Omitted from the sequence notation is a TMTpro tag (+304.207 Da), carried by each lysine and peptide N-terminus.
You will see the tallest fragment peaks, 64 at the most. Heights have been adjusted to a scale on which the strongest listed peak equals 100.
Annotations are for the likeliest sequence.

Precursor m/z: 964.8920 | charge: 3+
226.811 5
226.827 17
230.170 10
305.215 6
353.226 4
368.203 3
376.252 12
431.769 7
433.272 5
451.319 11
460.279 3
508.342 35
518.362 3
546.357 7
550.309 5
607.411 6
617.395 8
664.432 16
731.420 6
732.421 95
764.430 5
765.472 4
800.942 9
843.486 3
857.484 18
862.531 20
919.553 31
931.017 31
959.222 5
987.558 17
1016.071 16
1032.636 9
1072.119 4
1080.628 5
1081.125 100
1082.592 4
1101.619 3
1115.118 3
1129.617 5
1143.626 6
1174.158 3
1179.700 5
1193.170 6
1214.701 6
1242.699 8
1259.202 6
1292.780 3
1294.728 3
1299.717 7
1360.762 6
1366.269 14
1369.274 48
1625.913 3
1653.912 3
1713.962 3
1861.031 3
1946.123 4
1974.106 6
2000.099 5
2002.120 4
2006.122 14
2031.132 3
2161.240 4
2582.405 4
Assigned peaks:
305.215: cleaved tag
368.203: int(PNR)
376.252: b1
431.769: y6++
433.272: b2
451.319: y1
460.279: y7++
508.342: y2
518.362: a3
546.357: b3
550.309: b8++
607.411: y3
617.395: b4
664.432: y4
732.421: b5
765.472: y5
800.942: b13++
857.484: b14++
862.531: y6
919.553: y7
931.017: b15++
959.222: precursor-NH3+++
987.558: b16++
1016.071: b17++
1032.636: y8
1072.119: y18-H2O++
1081.125: y18++
1082.592: b8-NH3
1115.118: b19++
1143.626: b20++
1174.158: y20++
1179.700: y9
1193.170: b21++
1259.202: y22++
1292.780: y10
1713.962: b14
1861.031: b15
1946.123: a16
1974.106: b16
2031.132: b17
2161.240: y18
Sequence: AGLADPNRPIGSFLFLGPTGVGK
Certainty: almost certain, 99%
PTMs: only the fixed ones; Monoisotopic mass: 2891.6518 Da; Error: +0.8 ppm; Share of listed intensity explained: 74%; Bond coverage: 16 of 22; Neutral mass: 2891.654 Da

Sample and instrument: Digested with trypsin. Mass spectrometer: Orbitrap Fusion Lumos.